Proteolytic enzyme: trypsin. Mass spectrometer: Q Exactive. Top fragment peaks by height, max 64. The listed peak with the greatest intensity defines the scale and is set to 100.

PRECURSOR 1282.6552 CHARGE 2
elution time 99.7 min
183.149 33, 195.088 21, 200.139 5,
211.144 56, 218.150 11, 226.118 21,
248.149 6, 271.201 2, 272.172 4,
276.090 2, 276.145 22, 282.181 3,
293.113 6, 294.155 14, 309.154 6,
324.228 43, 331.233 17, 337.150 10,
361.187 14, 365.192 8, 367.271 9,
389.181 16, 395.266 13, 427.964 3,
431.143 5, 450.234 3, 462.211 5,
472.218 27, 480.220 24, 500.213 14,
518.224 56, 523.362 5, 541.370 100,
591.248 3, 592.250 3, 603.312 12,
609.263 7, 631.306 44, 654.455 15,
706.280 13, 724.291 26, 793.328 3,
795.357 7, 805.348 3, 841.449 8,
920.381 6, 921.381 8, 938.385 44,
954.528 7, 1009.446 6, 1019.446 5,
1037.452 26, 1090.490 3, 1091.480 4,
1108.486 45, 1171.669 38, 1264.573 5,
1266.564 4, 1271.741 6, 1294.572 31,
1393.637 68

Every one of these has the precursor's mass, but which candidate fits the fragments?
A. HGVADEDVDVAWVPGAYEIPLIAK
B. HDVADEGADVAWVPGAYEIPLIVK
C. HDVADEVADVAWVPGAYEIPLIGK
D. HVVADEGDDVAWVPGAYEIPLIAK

Option A. b and y ions that find a matching peak: 16 for A, 1 for B, 0 for C and 10 for D.

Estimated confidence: secure
Matched peaks: y5 = 541.370, b13 = 1393.637, int IP = 211.144, int PGAYE = 518.224, b11 = 1108.486, b9 = 938.385, int PGAYEI = 631.306, int IPL = 324.228, y11 = 1171.669, int IP-CO = 183.149, b12 = 1294.572, int DVAW = 472.218, b7 = 724.291, b10 = 1037.452, b5 = 480.220, b3-H2O = 276.145, b2 = 195.088, int PGA = 226.118, y3 = 331.233, int PGAY = 389.181, y6 = 654.455, b3 = 294.155, b7-H2O = 706.280, int PLIA = 395.266, y2 = 218.150, b4 = 365.192, b6 = 609.263, int YE = 293.113, b9-H2O = 920.381, b5-H2O = 462.211, b10-H2O = 1019.446, y2-H2O = 200.139, int ADED = 431.143, b8-H2O = 805.348, b6-H2O = 591.248